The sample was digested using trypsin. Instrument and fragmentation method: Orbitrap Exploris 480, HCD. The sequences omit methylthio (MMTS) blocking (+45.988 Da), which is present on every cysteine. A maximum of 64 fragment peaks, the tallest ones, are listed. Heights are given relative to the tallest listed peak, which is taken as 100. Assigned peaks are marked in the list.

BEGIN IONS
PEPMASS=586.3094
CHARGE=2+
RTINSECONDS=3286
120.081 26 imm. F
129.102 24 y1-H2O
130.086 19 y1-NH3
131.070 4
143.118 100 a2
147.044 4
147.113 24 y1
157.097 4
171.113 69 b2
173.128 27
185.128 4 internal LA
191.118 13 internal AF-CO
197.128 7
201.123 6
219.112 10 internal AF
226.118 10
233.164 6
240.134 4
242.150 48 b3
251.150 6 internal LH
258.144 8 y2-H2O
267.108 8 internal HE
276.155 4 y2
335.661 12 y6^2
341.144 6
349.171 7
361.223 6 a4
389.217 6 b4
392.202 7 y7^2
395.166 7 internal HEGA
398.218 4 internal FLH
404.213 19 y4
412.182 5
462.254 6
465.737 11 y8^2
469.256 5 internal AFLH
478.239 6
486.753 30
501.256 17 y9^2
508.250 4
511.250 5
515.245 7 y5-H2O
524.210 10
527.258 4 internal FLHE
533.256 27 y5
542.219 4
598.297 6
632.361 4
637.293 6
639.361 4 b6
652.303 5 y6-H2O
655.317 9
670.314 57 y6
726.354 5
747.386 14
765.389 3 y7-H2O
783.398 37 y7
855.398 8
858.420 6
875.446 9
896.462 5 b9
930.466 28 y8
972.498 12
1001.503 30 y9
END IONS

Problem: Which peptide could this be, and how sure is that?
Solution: GLAFLHEGAEK
Match probability: 99%

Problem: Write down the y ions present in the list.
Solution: y1, y2, y4, y5, y6, y7, y8 and y9.

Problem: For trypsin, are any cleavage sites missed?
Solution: No missed cleavages.

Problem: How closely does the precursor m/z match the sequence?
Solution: Against the calculated m/z of 586.3089, the error is +0.8 ppm.